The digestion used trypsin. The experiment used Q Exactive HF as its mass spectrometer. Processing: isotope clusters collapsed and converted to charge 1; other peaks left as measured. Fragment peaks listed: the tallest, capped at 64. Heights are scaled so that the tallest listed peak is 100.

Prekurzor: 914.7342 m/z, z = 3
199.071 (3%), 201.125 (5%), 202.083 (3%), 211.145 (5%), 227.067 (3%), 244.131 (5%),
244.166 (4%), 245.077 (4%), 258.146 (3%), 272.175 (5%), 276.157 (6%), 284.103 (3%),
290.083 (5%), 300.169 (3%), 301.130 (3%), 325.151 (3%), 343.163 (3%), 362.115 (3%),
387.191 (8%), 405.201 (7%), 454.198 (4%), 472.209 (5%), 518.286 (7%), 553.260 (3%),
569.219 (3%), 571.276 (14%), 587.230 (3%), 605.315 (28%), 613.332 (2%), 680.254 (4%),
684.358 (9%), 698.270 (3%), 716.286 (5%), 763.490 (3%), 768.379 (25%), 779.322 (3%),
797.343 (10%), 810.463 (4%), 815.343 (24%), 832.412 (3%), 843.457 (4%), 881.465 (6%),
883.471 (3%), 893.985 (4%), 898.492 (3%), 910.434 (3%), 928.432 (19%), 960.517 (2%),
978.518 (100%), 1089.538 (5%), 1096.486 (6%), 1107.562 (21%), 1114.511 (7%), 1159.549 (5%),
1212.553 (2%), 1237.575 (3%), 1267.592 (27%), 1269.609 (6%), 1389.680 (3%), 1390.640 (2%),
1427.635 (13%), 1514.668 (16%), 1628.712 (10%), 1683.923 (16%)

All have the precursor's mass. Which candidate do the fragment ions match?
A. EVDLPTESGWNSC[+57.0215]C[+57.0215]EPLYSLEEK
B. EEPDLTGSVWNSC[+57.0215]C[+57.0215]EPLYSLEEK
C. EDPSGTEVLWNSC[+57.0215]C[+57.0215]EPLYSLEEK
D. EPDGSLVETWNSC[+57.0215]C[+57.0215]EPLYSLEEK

The answer is C. Count of matched b and y ions: 14 for A, 14 for B, 18 for C and 14 for D.

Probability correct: 99%
What each peak is: {"276.157": "y(2)", "405.201": "y(3)", "518.286": "y(4)", "605.315": "y(5)", "768.379": "y(6)", "881.465": "y(7)", "978.518": "y(8)", "1107.562": "y(9)", "1267.592": "y(10)", "1427.635": "y(11)", "1514.668": "y(12)", "1628.712": "y(13)", "245.077": "b(2)", "587.230": "b(6)", "716.286": "b(7)", "815.343": "b(8)", "928.432": "b(9)", "1114.511": "b(10)", "258.146": "y(2)-18", "387.191": "y(3)-18", "960.517": "y(8)-18", "1089.538": "y(9)-18", "227.067": "b(2)-18", "569.219": "b(6)-18", "698.270": "b(7)-18", "797.343": "b(8)-18", "910.434": "b(9)-18", "1096.486": "b(10)-18", "201.125": "int SL", "202.083": "int NS", "211.145": "int PL", "290.083": "int C[+57.0215]E", "301.130": "int WN", "343.163": "int PSGT", "362.115": "int NSC[+57.0215]", "472.209": "int PSGTE", "571.276": "int PSGTEV"}